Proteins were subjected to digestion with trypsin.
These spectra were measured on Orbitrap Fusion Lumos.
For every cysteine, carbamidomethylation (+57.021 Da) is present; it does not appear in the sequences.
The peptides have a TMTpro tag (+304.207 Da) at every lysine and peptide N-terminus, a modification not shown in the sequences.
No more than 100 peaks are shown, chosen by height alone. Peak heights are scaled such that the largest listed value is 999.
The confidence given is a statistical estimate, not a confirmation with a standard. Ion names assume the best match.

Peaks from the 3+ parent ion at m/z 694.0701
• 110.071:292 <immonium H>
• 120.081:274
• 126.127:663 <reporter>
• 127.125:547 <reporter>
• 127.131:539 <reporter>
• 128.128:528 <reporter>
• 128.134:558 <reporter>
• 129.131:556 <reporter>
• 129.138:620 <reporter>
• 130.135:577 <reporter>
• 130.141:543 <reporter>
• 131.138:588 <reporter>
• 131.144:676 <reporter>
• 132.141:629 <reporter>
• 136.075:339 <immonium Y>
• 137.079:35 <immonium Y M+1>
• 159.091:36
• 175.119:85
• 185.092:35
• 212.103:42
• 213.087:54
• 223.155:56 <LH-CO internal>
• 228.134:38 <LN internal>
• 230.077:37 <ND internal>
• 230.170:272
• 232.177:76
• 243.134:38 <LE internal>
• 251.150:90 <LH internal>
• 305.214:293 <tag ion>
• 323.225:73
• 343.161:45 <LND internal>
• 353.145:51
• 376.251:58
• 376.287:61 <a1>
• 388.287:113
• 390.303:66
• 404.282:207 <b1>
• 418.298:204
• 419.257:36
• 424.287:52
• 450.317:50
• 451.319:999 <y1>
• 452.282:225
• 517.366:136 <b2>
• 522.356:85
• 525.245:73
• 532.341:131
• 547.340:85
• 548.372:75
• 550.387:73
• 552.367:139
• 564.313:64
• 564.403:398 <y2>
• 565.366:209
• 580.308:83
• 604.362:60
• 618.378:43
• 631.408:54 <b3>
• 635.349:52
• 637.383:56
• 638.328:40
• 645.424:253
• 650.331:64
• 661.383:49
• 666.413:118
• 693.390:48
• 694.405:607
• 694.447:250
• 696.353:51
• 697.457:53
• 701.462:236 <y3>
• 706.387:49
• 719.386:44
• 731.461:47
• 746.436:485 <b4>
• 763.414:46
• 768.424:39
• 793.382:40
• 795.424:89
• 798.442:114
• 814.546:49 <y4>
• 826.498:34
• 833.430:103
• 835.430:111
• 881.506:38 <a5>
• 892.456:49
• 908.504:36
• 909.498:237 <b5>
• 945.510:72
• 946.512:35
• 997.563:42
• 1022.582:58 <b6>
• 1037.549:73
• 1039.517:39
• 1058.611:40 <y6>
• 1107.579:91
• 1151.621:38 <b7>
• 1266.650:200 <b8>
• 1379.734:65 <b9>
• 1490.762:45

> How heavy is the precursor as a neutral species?
2079.188 Da, which is the difference m/z − 1.00728 multiplied by 3.

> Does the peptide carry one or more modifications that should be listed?
No modifications to list.

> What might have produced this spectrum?
VLNDYLEDLHLK (very high)

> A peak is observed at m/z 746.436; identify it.
It is b4 at m/z 746.436: the first 4 residues (VLND), charge 1+.

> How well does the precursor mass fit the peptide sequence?
Calculated m/z: 694.0693; error: +1.1 ppm.